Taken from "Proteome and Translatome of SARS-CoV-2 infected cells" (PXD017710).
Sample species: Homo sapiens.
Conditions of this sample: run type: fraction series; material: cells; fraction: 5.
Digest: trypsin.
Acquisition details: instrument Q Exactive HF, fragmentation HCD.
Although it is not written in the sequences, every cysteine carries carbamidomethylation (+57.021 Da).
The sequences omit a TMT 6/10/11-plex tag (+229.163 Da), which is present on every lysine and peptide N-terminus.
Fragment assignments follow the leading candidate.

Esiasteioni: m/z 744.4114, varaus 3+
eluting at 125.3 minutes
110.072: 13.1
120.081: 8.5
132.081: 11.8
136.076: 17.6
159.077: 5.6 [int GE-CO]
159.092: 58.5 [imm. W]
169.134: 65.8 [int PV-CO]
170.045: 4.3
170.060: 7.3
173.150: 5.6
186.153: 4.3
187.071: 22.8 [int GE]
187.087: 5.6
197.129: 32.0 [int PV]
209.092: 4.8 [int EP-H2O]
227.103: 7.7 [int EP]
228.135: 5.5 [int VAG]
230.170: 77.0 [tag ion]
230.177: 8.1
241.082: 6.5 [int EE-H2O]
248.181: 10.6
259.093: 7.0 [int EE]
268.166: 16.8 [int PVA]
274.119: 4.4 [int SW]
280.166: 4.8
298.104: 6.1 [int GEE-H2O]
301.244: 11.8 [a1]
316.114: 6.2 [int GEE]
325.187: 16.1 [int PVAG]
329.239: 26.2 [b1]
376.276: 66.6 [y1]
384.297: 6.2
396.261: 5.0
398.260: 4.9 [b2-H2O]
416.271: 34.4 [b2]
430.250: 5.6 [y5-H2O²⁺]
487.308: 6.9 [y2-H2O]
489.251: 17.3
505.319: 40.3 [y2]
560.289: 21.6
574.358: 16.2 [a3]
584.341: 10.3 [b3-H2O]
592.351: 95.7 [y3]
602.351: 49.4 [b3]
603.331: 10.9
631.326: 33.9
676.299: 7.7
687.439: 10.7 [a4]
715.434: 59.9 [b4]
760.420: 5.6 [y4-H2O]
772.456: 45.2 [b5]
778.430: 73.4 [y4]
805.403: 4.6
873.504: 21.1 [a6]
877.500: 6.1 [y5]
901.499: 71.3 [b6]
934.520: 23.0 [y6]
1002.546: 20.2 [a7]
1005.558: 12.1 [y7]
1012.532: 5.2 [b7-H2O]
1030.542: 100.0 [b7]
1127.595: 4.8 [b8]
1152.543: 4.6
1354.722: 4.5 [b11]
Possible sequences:
1. VSWLGEEPVAGVWSEK (confidence 99%)
Chemical formula: C98[13C]8H161N21[15N]2O29
Calculated mass: 2230.2040 Da
Precursor error: +3.8 ppm
Bonds covered: 15 of 15
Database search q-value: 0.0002
Species: Homo sapiens
Neutral mass: 2230.212 Da
Residues the ladder does not order: none